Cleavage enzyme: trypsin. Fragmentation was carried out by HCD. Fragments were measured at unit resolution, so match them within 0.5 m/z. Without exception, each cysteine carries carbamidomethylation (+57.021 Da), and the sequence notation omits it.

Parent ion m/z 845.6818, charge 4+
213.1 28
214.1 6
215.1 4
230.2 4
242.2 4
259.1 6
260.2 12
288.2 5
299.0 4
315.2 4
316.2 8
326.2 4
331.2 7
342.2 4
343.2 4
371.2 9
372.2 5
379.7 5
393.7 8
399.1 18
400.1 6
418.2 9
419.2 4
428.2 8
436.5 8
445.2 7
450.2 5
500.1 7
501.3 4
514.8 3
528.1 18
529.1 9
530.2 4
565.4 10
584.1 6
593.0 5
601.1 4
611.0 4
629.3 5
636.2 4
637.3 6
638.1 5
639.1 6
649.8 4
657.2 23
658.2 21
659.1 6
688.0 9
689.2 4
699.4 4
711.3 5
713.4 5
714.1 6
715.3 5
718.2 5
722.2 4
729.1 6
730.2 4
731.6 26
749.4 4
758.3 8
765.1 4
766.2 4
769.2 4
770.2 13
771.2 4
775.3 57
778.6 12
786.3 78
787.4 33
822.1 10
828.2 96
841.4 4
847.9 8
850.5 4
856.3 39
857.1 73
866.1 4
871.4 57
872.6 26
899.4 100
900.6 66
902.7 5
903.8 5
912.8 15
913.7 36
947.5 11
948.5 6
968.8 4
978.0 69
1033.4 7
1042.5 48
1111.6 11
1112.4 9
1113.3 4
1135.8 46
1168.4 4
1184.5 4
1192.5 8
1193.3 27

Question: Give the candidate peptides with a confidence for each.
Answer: GREWEAGIPDWEEIYSSTGRLPTALFSALK
Confidence in the match: 99%

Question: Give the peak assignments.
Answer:
  260.2 y2
  315.2 a3
  331.2 y3
  418.2 y4
  565.4 y5
  688.0 y13 2+
  711.3 b6-H2O
  731.6 y14 2+
  749.4 y7
  775.3 y15 2+
  778.6 b13 2+
  786.3 b7
  787.4 b7 M+1
  828.2 y22 3+
  847.9 y16-NH3 2+ or y16-H2O 2+
  850.5 y8
  856.3 y16 2+
  899.4 b8
  912.8 y17 2+
  947.5 y9
  948.5 y9 M+1
  978.0 y18 2+
  1042.5 y19 2+
  1111.6 b10
  1112.4 b10 M+1
  1192.5 y21 2+